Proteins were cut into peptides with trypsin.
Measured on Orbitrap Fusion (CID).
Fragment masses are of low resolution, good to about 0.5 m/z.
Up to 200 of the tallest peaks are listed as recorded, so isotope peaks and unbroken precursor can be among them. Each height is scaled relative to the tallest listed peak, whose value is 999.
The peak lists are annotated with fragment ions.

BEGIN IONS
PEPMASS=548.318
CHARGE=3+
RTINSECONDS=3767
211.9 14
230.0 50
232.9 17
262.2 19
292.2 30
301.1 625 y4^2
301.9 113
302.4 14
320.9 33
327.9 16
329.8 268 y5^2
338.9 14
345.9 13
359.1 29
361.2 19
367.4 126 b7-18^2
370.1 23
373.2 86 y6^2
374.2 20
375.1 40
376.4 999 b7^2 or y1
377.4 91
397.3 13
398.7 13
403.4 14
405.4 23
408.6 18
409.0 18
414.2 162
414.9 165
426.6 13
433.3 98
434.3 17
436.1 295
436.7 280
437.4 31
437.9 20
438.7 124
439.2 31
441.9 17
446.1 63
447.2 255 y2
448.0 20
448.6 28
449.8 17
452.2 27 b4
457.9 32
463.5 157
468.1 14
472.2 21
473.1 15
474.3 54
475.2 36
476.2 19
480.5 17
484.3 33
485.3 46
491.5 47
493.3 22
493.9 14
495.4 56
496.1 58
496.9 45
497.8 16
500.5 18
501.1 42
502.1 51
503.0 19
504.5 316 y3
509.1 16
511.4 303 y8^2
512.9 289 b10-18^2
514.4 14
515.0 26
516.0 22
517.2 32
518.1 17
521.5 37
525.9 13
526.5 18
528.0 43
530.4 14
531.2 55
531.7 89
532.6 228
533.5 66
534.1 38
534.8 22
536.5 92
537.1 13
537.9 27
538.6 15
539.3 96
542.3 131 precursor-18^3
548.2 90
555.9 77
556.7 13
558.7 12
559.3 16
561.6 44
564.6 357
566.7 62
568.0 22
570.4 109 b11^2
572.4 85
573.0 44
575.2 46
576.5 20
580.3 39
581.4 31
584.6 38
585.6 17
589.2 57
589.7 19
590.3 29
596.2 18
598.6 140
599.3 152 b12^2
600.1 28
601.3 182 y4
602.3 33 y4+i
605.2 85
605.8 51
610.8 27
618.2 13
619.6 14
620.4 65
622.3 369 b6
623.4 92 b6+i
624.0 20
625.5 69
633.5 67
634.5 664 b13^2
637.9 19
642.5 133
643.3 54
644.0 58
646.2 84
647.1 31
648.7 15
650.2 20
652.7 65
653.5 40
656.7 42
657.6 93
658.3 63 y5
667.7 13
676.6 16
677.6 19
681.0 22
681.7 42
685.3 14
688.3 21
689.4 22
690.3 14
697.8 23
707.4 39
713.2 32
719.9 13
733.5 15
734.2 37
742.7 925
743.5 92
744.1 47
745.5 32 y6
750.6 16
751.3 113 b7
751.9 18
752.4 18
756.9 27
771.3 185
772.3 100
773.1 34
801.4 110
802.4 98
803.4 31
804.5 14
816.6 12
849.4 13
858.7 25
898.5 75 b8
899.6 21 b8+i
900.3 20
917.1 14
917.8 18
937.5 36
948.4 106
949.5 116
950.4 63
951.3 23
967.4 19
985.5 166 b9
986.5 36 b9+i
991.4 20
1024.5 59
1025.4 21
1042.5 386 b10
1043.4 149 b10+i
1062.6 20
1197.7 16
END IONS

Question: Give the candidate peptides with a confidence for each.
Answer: LPQLGIEFSGPGAK(tmt) [0.99]